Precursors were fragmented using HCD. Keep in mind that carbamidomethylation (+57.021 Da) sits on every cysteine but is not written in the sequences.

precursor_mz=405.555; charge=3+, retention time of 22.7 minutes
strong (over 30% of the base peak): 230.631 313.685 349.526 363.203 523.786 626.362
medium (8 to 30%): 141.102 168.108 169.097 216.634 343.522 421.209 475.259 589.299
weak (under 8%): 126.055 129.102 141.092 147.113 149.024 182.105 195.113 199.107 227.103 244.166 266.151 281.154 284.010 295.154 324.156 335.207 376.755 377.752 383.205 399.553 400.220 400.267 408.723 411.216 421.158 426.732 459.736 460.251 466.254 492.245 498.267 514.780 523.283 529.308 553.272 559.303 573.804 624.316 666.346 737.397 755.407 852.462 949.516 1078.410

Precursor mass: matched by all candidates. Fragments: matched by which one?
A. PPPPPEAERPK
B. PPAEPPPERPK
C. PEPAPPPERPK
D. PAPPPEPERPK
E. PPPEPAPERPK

Answer: D
Matched b and y ions: 6 for A, 13 for B, 11 for C, 18 for D and 10 for E.

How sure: very high, 99%
Labelled peaks:
y1-H2O+	129.102
a2+	141.102
y1+	147.113
b2+	169.097
internal PP	195.113
internal PE-CO	199.107
internal PE	227.103
y2+	244.166
b3+	266.151
y5++	313.685
internal PPE	324.156
a4+	335.207
y9+++	349.526
b4+	363.203
internal PER	383.205
p-H2O+++	399.553
y3+	400.267
internal PPPE	421.209
y7++	426.732
b5+	460.251
y8-H2O++	466.254
y8++	475.259
y9-H2O++	514.780
y9++	523.786
y4+	529.308
y10++	559.303
b6+	589.299
y5+	626.362
y6-H2O+	737.397
y6+	755.407
y7+	852.462
y8+	949.516